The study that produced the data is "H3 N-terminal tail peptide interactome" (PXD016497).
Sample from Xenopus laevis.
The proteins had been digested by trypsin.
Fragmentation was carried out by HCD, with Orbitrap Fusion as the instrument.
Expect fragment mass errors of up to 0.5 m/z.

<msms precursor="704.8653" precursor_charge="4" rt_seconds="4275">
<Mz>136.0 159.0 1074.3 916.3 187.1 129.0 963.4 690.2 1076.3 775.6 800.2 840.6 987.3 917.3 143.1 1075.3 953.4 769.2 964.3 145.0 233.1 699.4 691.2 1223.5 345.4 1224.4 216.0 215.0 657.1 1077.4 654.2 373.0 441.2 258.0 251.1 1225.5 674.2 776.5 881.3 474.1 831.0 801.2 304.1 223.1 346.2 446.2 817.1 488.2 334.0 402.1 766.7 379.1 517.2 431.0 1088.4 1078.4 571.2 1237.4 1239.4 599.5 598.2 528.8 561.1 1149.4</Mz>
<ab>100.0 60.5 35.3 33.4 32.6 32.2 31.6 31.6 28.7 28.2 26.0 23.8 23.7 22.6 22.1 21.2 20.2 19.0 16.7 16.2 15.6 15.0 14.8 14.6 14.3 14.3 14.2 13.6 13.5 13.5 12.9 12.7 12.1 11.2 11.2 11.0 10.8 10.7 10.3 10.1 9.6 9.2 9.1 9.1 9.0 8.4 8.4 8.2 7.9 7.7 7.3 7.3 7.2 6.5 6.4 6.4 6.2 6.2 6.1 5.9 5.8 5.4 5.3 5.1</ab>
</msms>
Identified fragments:
y4 446.2
y6 690.2
y10 1088.4
y14^2+ 775.6
y14^3+ 517.2
b2 215.0
b5 571.2
b7 881.3
b7^2+ 441.2
y1-H2O 129.0
y15-H2O^2+ 831.0
a2 187.1
Y immonium 136.0
W immonium 159.0
y6 isotope 691.2
Sequence: TLVKEYFAWEGEFKNVGKPFNQGK
Confidence in the match: highly likely, 90%
PTMs: none; Molecular formula: C133H194N32O36; Cleavages seen: 7 of 23; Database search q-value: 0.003; Order not shown by the fragments: T1-L2, V3-E5, Y6-F7, A8-E10, G11-K14, N15-K18, P19-F20, N21-K24